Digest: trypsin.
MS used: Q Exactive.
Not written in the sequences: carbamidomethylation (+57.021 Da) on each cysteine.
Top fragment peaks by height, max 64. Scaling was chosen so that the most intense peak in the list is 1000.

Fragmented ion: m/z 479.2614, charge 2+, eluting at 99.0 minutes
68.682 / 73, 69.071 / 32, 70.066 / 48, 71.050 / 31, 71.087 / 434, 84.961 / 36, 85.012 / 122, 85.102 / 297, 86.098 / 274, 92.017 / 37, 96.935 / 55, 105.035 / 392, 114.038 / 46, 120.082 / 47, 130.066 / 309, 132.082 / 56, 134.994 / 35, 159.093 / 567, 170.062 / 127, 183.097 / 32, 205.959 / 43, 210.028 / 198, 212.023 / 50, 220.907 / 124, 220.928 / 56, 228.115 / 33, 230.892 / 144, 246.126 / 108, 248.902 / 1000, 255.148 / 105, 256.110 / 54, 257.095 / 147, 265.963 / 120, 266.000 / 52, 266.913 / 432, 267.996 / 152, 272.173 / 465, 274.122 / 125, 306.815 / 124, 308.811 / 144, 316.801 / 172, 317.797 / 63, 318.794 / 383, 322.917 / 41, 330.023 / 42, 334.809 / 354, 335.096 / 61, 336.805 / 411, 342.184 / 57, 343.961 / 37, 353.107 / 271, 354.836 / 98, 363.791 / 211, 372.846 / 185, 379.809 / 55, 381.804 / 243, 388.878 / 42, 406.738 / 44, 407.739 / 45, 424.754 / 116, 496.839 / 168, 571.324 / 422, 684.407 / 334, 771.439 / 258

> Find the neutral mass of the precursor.
956.508 Da, which is the difference m/z − 1.00728 multiplied by 2.

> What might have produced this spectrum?
WSIGLEPR 98%

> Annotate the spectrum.
70.066 = imm. P; 86.098 = imm. L/I; 159.093 = imm. W; 246.126 = a2; 255.148 = y2-NH3; 256.110 = b2-H2O; 272.173 = y2; 274.122 = b2; 571.324 = y5; 684.407 = y6; 771.439 = y7

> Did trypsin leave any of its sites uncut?
It has none.